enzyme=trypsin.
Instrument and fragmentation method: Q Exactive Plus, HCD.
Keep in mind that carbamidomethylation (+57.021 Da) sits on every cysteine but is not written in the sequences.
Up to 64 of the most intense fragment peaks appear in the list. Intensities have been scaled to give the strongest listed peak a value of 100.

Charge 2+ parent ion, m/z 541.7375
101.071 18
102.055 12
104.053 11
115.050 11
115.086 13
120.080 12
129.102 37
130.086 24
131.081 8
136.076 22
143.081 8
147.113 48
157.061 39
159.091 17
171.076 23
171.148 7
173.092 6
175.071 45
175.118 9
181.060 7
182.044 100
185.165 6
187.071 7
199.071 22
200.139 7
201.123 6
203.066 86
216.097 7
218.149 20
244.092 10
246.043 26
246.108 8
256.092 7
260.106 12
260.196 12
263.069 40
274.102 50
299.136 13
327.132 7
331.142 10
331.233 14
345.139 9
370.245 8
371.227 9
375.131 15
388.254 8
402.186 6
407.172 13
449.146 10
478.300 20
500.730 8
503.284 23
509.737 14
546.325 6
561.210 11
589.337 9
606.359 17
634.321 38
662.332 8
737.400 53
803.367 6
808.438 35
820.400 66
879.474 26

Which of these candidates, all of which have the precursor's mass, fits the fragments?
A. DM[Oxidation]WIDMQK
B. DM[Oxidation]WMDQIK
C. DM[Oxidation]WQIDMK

B
Count the b and y ions that match: 5 for A, 8 for B and 5 for C.

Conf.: very strong, 99%
Assignments: 101.071 -> immonium Q; 104.053 -> immonium M; 129.102 -> y1-H2O; 130.086 -> y1-NH3; 147.113 -> y1; 159.091 -> immonium W; 199.071 -> b2-CH4SO; 260.196 -> y2; 263.069 -> b2; 370.245 -> y3-H2O; 371.227 -> y3-NH3; 375.131 -> int(MDQ); 388.254 -> y3; 402.186 -> y6-NH3²⁺; 449.146 -> b3; 503.284 -> y4; 509.737 -> p-CH4SO²⁺; 561.210 -> int(WMDQ); 634.321 -> y5; 803.367 -> y6-NH3; 820.400 -> y6
Probable co-eluting peptide: SDAAMQFLAK/2 at m/z 541.27, with 203.066 -> b2; 218.149 -> y2; 274.102 -> b3; 331.233 -> y3; 345.139 -> b4; 478.300 -> y4; 606.359 -> y5; 737.400 -> y6; 808.438 -> y7; 879.474 -> y8